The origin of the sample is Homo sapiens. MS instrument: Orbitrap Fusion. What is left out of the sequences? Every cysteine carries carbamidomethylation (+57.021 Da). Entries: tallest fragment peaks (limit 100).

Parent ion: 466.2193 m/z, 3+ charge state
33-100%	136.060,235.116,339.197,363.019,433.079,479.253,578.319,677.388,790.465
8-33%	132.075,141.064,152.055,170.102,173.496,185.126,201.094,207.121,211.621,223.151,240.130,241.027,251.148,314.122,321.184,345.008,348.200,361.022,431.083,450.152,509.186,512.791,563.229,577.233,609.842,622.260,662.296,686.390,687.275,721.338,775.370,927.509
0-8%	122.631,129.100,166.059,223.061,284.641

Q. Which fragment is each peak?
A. 185.126 [y1], 339.197 [y3], 170.102 [y3++], 577.233 [y5], 775.370 [y7], 509.186 [b4], 622.260 [b5], 721.338 [b6], 321.184 [y3-H2O], 211.621 [y4-H3PO4++], 479.253 [y5-H3PO4], 240.130 [y5-H3PO4++], 578.319 [y6-H3PO4], 677.388 [y7-H3PO4], 790.465 [y8-H3PO4], 927.509 [y9-H3PO4], 512.791 [y10-H3PO4++], 207.121 [internal-PH-CO], 223.151 [internal-HI-CO], 235.116 [internal-PH], 251.148 [internal-HI], 348.200 [internal-PHI]

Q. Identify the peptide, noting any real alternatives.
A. NCPHIVVGT(+79.97)PGR(+10.01), firm, 99%

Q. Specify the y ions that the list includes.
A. y1, y3, y5 and y7.

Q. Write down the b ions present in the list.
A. b4, b5 and b6.

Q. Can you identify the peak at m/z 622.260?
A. That's b5 at m/z 622.260, in other words the first 5 residues (NCPHI), charge 1+.